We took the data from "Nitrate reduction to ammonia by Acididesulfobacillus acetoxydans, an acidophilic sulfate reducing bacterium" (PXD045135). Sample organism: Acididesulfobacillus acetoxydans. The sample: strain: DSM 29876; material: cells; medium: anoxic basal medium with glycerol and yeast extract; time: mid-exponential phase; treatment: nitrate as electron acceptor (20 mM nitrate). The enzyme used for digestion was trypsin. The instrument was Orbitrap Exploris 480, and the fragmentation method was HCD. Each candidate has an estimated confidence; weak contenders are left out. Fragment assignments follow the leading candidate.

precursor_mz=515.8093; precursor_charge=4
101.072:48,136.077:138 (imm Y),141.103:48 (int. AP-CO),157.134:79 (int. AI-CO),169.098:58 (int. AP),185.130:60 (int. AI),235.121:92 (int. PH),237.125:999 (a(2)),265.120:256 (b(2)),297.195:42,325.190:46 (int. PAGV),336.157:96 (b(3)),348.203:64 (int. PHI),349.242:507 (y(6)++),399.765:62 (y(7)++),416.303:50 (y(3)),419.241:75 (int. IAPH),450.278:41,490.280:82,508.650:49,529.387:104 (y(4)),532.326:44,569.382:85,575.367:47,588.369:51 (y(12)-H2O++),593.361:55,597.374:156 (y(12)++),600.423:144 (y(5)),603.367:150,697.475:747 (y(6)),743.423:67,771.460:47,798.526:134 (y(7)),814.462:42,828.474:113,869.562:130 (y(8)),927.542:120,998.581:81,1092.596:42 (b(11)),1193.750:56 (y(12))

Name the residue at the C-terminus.
Residue: lysine (K).

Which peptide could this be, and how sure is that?
TYAIAPHIPAGVATPAILRK
Probability correct: 0.99
Not ruled out: none

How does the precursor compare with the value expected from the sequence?
Expected m/z 515.8058; deviation +6.7 ppm.